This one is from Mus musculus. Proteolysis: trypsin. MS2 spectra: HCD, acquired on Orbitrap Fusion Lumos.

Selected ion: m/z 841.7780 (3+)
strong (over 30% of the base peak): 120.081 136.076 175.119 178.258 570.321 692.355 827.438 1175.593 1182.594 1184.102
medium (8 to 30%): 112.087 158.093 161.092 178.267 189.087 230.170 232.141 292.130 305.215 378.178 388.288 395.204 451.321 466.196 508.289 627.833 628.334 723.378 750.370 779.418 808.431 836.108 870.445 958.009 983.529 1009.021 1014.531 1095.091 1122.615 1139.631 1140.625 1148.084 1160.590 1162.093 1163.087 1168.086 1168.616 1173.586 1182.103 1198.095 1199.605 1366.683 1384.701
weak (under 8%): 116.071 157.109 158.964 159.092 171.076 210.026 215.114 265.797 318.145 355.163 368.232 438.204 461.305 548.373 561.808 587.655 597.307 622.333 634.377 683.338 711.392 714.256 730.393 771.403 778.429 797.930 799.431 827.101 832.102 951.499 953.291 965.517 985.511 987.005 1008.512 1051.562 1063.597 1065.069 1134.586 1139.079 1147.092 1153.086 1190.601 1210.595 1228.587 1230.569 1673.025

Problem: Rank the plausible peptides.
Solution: TSFGSLK(tmtpro)DEDRIFTNLYGR (confidence 99%)

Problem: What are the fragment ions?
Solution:
immonium R-NH3	112.087
immonium F	120.081
immonium Y	136.076
y1-H2O+	157.109
y1-NH3+	158.093
a2+	161.092
b2-H2O+	171.076
y1+	175.119
b2+	189.087
y2-NH3+	215.114
y2+	232.141
int(SFG)	292.130
cleaved tag	305.215
b3-H2O+	318.145
y3-NH3+	378.178
y3+	395.204
y4+	508.289
b8-H2O++	561.808
y9++	570.321
y5+	622.333
y10++	627.833
y11++	692.355
y6+	723.378
b12++	827.438
prec-NH3+++	836.108
y7+	870.445
b14++	951.499
y8-H2O+	965.517
y8+	983.529
b15++	1008.512
b16++	1065.069
b8-H2O+	1122.615
y9+	1139.631
b8+	1140.625
b10-H2O+	1366.683
b10+	1384.701

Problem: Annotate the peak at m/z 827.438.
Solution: Ion b12++ is the peak at m/z 827.438: the first 12 residues (TSFGSLKDEDRI), charge 2+.

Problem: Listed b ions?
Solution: b2, b8, b10, b12, b14, b15 and b16.